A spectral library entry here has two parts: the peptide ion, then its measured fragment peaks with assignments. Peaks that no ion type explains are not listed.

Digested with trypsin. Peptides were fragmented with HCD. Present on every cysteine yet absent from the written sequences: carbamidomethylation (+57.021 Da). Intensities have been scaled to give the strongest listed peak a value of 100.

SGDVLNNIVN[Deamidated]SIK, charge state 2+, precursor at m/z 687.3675
145.060 14 b(2)
147.113 15 y(1)
173.056 6 internal GD
228.134 3 internal LN
229.093 7 internal NN
260.088 100 b(3)
260.197 7 y(2)
272.124 15 internal GDV
331.161 31 a(4)
342.178 13 internal LNN
347.230 23 y(3)
359.156 22 b(4)
385.209 3 internal GDVL
444.247 13 y(4)-H2O
455.262 4 internal LNNI
462.255 55 y(4)
472.241 6 b(5)
561.325 35 y(5)
674.408 14 y(6)
683.304 3 b(7)-NH3
788.453 15 y(7)
796.382 4 b(8)-NH3
885.477 10 y(8)-NH3
902.499 48 y(8)
998.554 3 y(9)-NH3
1015.577 35 y(9)
How sure: confident

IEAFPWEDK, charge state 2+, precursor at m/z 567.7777
147.112 10 y(1)
159.091 4 imm(W)
201.086 2 internal EA
215.139 59 a(2)
243.134 51 b(2)
256.144 11 internal PW-CO
262.140 4 y(2)
284.139 15 internal PW
314.170 23 b(3)
337.661 5 y(5)^2
373.173 12 y(3)-H2O
391.183 14 y(3)
413.183 18 internal PWE
431.157 3 internal WED
528.209 24 internal PWED
560.249 4 internal FPWE
577.265 13 y(4)
656.309 3 y(5)-H2O
674.313 100 y(5)
821.381 17 y(6)
892.421 31 y(7)
1003.450 5 y(8)-H2O
1021.462 11 y(8)
How sure: confident